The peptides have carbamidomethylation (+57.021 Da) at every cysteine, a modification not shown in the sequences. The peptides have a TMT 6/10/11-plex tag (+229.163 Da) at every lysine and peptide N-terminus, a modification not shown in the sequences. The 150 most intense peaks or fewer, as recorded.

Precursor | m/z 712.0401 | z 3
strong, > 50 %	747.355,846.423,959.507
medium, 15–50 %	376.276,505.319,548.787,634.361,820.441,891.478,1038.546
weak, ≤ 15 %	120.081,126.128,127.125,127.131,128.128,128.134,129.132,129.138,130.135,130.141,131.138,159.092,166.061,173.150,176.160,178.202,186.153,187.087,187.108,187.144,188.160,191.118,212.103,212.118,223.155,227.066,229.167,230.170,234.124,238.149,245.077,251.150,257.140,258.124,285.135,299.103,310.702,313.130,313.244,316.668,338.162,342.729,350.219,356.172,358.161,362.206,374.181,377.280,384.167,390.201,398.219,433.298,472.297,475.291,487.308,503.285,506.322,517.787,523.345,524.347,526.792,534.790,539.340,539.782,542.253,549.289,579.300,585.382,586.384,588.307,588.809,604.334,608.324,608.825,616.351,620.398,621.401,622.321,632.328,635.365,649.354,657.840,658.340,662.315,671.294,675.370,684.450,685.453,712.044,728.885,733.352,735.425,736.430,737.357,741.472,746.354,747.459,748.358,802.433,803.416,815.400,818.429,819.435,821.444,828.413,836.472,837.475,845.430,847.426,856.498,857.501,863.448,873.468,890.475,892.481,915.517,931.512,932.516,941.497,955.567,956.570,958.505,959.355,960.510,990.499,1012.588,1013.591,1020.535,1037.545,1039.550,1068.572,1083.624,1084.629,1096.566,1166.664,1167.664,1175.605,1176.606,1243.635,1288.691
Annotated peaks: 747.355 b4, 959.507 b6, 846.423 b5, 891.478 y5, 820.441 y4, 1038.546 y6, 634.361 y3, 505.319 y2, 548.787 b7^2+, 376.276 y1, 230.170 intact tag, 960.510 b6 13C, 127.131 tag reporter, 126.128 tag reporter, 847.426 b5 13C, 129.138 tag reporter, 130.135 tag reporter, 128.128 tag reporter, 748.358 b4 13C, 128.134 tag reporter, 285.135 int(HF), 931.512 a6, 257.140 int(HF-28), 632.328 b3, 390.201 b1, 130.141 tag reporter, 1175.605 y7, 818.429 a5, 503.285 b2, 892.481 y5 13C, 657.840 b9^2+, 616.351 y3-18, 622.321 b8^2+, 1039.550 y6 13C, 821.444 y4 13C, 127.125 tag reporter, 131.138 tag reporter, 588.307 y7^2+, 129.132 tag reporter, 120.081 immonium F, 549.289 b7^2+ 13C, 159.092 immonium W, 1096.566 b7, 356.172 int(HFA), 251.150 int(IH), 475.291 a2, 487.308 y2-18, 635.365 y3 13C, 819.435 a5 13C, 350.219 int(VIH), 873.468 y5-18, 362.206 a1, 1020.535 y6-18, 1068.572 a7, 1288.691 y8, 377.280 y1 13C, 223.155 int(IH-28), 1176.606 y7 13C, 802.433 y4-18, 604.334 a3, 803.416 y4-17, 258.124 int(AW), 398.219 int(IHF), 245.077 int(ED), 941.497 b6-18, 712.044 precursor^3+, 506.322 y2 13C, 828.413 b5-18, 932.516 a6 13C, 658.340 b9^2+ 13C, 539.782 b7-18^2+, 227.066 int(ED-18), 815.400 b11^2+, 588.809 y7^2+ 13C, 1243.635 b8, 579.300 y7-18^2+, 358.161 int(IED), 542.253 int(HFAW)
Proposed sequence: CIEDVIHFAWEEK (near certain)
Modifications: only the fixed ones
Molecular formula: C92[13C]8H150N20[15N]2O27S
Calculated mass: 2133.0971 Da
Mass error: +0.7 ppm
Share of listed intensity explained: 88%
Bonds covered: 12 of 12
Source protein: Alanine aminotransferase 2 (Gpt2, Q8BGT5)
Location: 280-292
Taxon: Mus musculus
Precursor neutral mass: 2133.098 Da
Order not fixed by the main ion series: none
Apparently also in the isolation window: EILVGDVGATITDPFK/3 at m/z 711.75, with 472.297 b2, 523.345 y2, 585.382 b3, 620.398 y3, 684.450 b4, 735.425 y4, 741.472 b5, 836.472 y5, 856.498 b6, 955.567 b7, 1012.588 b8, 1083.624 b9

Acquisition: Sample organism: Mus musculus. The sample: run type: fraction series; material: liver; genotype: Hlcs floxed; time: 24 h fasted; tmt mix: eGFP-injected control and iCre-injected Hlcs liver knockout; fraction: 6. Protein digestion was performed with trypsin. Instrument used: Orbitrap Fusion Lumos. Fragmentation used: HCD.